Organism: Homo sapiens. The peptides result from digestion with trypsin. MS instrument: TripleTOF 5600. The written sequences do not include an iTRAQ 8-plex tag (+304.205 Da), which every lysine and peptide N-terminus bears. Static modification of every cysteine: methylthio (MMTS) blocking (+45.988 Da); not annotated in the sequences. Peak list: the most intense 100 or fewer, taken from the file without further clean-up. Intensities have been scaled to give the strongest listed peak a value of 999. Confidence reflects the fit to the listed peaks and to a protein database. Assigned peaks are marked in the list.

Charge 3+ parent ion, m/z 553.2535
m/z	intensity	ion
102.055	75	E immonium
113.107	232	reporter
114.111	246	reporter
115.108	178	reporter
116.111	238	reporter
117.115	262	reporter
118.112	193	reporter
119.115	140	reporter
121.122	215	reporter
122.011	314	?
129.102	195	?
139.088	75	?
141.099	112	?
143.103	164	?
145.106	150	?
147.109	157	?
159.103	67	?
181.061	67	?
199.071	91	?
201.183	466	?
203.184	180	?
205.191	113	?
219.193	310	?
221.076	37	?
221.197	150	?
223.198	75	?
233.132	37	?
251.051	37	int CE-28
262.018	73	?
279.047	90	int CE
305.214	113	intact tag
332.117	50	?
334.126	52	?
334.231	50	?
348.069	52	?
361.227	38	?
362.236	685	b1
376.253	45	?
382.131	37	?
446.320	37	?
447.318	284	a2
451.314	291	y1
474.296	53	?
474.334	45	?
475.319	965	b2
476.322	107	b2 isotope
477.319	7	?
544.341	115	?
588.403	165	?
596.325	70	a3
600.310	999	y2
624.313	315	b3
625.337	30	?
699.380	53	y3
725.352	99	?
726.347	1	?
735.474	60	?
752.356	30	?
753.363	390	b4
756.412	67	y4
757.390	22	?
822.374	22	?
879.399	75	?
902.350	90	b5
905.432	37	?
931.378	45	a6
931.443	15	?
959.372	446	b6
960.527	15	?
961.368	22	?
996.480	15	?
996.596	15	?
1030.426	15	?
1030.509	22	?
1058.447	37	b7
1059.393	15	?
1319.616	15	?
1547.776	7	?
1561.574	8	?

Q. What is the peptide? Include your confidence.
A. GICECGVCK (confidence 99%)

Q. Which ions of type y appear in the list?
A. y1, y2, y3 and y4.

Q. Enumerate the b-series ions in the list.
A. b1, b2, b3, b4, b5, b6 and b7.

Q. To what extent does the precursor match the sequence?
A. The mass error is -3.8 ppm, as the calculated m/z is 553.2556.

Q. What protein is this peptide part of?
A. Integrin beta-1 (ITGB1, P05556), residues 611 to 619.